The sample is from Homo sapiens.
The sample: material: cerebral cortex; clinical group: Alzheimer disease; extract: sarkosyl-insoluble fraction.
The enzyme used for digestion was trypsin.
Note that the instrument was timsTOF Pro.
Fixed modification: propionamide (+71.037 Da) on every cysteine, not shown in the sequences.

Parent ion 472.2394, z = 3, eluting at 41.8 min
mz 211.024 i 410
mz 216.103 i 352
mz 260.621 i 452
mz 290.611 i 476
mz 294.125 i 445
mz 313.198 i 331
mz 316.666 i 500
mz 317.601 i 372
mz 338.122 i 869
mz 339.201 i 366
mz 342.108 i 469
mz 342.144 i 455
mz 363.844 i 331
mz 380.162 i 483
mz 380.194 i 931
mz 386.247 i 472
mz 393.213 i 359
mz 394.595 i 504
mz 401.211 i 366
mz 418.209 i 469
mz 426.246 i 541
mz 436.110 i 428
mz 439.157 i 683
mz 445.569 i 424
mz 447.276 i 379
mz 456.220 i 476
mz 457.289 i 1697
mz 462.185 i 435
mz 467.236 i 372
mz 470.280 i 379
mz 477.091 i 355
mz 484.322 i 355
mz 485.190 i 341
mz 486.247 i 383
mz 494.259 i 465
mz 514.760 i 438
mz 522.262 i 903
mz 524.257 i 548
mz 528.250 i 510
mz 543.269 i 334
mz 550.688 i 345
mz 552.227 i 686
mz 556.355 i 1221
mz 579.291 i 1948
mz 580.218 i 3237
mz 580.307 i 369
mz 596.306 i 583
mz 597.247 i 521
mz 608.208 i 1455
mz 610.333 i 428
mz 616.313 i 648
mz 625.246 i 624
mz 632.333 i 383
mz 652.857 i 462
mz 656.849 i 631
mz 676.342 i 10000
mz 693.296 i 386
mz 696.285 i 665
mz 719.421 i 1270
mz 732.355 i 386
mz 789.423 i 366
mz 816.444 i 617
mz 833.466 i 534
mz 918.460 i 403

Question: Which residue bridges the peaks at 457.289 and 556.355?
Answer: gap=99.066; residue=valine (V); residue mass=99.068

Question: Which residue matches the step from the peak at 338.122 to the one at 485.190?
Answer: Subtraction gives 147.068, which matches the residue mass of phenylalanine (F) (147.068).

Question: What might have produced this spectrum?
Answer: YCFPNYVGRPK - very high, 99%

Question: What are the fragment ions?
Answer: b2 = 338.12 | y4 = 457.29 | b3 = 485.19 | y5 = 556.36 | b5 = 696.29 | y6 = 719.42 | y7-NH3 = 816.44 | y7 = 833.47

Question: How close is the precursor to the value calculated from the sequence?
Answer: Computed m/z 472.2361, giving +7.1 ppm error.

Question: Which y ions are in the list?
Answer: y4, y5, y6 and y7.